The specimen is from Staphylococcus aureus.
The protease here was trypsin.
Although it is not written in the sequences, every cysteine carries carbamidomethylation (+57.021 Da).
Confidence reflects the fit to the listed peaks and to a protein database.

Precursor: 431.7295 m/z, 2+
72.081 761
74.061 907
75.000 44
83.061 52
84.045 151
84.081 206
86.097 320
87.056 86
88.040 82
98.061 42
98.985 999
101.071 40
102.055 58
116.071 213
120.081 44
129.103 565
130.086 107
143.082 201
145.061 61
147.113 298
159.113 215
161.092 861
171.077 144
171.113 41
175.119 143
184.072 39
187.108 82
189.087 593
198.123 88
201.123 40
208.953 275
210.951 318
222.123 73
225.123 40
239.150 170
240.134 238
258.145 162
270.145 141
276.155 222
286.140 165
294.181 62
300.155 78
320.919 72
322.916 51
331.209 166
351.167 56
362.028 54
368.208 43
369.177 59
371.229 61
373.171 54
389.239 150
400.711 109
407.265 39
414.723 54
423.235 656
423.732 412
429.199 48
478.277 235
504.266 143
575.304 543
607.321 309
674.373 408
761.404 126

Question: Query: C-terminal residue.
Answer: That is lysine (K).

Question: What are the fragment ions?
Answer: 72.081 immonium V, 74.061 a(1), 84.045 immonium E-H2O, 84.081 immonium K-NH3, 86.097 immonium L/I, 88.040 immonium D, 102.055 immonium E, 129.103 y(1)-H2O, 130.086 y(1)-NH3, 147.113 y(1), 159.113 int SV-CO, 161.092 a(2), 171.077 b(2)-H2O, 171.113 int VA, 187.108 int SV, 189.087 b(2), 258.145 y(2)-H2O, 270.145 b(3)-H2O, 276.155 y(2), 286.140 int VAD, 300.155 int ADI, 371.229 y(3)-H2O, 373.171 int SVAD, 389.239 y(3), 429.199 int ADIE, 504.266 y(4), 575.304 y(5), 674.373 y(6), 761.404 y(7)

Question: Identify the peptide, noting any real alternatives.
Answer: TSVADIEK
Estimated confidence: 0.99

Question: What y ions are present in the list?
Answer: y1, y2, y3, y4, y5, y6 and y7.

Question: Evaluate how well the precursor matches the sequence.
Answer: We calculate m/z 431.7295, so the error is +0.1 ppm.